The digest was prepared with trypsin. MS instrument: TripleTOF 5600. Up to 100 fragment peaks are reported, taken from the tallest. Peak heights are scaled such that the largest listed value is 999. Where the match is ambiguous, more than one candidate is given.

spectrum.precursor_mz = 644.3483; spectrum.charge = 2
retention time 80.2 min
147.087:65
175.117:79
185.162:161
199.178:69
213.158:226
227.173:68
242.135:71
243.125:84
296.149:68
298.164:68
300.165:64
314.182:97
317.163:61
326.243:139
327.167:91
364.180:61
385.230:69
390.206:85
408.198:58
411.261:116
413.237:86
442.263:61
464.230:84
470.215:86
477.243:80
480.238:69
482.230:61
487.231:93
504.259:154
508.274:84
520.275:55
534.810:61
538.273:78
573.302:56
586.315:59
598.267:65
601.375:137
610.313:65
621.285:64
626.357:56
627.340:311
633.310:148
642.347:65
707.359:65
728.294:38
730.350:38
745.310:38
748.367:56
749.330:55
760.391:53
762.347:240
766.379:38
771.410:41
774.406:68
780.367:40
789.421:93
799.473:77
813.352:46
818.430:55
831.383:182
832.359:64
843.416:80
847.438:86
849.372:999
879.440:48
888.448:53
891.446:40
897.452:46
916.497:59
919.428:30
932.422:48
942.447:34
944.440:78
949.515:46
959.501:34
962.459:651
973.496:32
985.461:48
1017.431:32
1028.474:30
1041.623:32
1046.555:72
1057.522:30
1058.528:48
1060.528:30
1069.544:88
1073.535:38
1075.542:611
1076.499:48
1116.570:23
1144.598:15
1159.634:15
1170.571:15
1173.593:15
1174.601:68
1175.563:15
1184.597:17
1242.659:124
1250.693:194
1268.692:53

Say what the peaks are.
175.117 (y1) | 390.206 (y3) | 504.259 (y4) | 762.347 (y6) | 849.372 (y7) | 962.459 (y8) | 1075.542 (y9) | 538.273 (y9++) | 1174.601 (y10) | 213.158 (b2) | 326.243 (b3) | 487.231 (y4-NH3) | 745.310 (y6-NH3) | 832.359 (y7-NH3) | 944.440 (y8-H2O) | 1057.522 (y9-H2O) | 1058.528 (y9-NH3) | 185.162 (a2)

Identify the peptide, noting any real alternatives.
LVLLSEENSQR - 99%

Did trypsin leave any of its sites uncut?
No missed cleavages.

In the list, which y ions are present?
y1, y3, y4, y6, y7, y8, y9 and y10.